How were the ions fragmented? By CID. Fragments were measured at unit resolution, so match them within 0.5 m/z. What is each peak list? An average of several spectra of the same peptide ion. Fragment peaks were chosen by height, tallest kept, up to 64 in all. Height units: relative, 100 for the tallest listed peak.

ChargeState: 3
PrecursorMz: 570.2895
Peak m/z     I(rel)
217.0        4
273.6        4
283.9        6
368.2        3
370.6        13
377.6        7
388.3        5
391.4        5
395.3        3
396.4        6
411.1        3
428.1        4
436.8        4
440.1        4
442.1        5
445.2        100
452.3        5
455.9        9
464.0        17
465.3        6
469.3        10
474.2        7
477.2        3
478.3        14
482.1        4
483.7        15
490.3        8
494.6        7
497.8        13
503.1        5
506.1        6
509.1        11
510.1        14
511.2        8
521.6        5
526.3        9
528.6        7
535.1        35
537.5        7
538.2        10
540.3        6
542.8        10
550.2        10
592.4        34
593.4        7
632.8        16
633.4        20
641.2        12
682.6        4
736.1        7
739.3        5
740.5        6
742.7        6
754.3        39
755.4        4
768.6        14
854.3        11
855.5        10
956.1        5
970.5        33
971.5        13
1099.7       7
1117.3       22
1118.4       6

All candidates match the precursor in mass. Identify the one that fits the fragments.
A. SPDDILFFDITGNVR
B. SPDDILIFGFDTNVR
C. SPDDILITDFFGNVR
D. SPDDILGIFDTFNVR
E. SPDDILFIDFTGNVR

Answer: C

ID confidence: 99%
Peak identities: 388.3 [y3 +NVR], 445.2 [y4 +G], 592.4 [y5 +F], 739.3 [y6 +F], 854.3 [y7 +D], 478.3 [y8²⁺ +T], 535.1 [y9²⁺ +I], 641.2 [b6], 754.3 [b7 +I], 377.6 [b7²⁺], 970.5 [b9 +TD], 1117.3 [b10 +F], 632.8 [b11²⁺ +F], 469.3 [y8-H2O²⁺], 510.1 [b5-H2O], 550.2 [b10-H2O²⁺], 593.4 [y5 isotope], 755.4 [b7 isotope], 971.5 [b9 isotope], 1118.4 [b10 isotope]